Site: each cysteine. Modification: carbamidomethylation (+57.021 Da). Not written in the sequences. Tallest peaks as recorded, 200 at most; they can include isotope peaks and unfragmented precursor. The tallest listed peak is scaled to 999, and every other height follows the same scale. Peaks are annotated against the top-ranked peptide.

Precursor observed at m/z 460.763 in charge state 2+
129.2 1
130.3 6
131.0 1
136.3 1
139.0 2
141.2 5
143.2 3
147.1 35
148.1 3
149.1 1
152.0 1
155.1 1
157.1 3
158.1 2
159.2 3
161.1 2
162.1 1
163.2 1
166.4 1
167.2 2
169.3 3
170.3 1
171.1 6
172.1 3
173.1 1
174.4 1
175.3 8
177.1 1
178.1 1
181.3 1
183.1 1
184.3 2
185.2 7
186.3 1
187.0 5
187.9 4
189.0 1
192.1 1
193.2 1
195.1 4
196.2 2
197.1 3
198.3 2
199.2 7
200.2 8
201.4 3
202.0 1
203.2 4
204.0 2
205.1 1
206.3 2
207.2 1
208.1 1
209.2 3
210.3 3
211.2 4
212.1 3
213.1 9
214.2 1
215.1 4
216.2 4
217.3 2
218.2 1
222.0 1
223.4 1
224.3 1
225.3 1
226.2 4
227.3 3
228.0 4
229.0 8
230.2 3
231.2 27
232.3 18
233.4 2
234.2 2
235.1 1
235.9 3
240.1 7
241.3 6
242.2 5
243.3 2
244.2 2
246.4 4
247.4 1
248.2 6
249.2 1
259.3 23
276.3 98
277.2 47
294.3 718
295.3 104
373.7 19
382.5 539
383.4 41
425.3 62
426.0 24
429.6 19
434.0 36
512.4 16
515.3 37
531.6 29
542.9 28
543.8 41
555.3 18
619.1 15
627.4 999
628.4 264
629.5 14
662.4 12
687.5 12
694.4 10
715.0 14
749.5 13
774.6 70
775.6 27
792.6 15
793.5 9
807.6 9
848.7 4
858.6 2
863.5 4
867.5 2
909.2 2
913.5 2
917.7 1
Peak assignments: y1+ = 147.1, y2+ = 294.3, b3+ = 383.4, b5+ = 627.4, b6+ = 774.6, y2-H2O+ = 276.3, b5+ isotope = 628.4, b6+ isotope = 775.6
Ranked matches:
- LLREDFK	90%
Modified residues: none
Molecular formula: C42H69N11O12
Calculated monoisotopic mass: 919.5127 Da
Matched intensity: 61%
Cleavages seen: 3 of 6
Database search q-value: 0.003
Precursor neutral mass: 919.511 Da
Order not fixed by the main ion series: L1-R3, E4-D5

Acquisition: Enzyme used for proteolysis: trypsin. What were the spectra measured on? LTQ Orbitrap Velos. Fragments were measured at unit resolution, so match them within 0.5 m/z.